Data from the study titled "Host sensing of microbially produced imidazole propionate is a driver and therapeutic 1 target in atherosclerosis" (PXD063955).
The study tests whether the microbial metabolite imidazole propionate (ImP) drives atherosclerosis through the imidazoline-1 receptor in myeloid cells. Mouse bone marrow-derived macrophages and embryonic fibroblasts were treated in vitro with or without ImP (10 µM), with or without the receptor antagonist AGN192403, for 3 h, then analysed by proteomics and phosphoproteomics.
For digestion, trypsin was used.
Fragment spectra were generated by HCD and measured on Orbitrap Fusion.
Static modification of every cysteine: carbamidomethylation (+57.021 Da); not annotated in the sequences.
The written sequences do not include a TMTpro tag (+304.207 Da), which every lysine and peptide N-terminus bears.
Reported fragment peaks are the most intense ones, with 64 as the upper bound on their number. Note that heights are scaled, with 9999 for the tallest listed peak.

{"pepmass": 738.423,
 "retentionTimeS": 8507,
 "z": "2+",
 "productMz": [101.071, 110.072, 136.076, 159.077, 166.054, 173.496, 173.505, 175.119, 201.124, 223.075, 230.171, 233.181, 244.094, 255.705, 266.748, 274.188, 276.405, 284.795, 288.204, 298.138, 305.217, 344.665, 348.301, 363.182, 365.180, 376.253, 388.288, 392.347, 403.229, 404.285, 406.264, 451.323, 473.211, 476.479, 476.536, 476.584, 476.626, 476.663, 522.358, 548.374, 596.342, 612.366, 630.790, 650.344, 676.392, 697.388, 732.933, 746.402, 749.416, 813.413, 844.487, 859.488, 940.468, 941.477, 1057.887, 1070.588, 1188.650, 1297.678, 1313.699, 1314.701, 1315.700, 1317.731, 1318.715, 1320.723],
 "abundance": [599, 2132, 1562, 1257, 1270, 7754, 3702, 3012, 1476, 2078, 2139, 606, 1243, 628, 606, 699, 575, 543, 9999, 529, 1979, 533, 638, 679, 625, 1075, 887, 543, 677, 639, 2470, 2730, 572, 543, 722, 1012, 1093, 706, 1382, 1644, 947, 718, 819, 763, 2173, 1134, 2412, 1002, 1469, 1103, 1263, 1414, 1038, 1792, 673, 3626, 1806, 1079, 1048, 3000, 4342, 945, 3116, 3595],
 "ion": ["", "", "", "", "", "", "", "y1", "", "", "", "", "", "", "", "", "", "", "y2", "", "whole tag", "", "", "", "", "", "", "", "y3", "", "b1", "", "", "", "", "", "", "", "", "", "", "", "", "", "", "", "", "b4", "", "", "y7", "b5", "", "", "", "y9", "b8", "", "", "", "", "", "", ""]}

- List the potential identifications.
  TPENLITDIR
P(correct): 99%

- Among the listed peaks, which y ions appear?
  y1, y2, y3, y7 and y9.

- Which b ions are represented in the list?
  b1, b4, b5 and b8.

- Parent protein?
  HAUS augmin-like complex, subunit 6 (Haus6, Q6NV99), residues 582 to 591.

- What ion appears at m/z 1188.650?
  That's b8 at m/z 1188.650, in other words the first 8 residues (TPENLITD), charge 1+.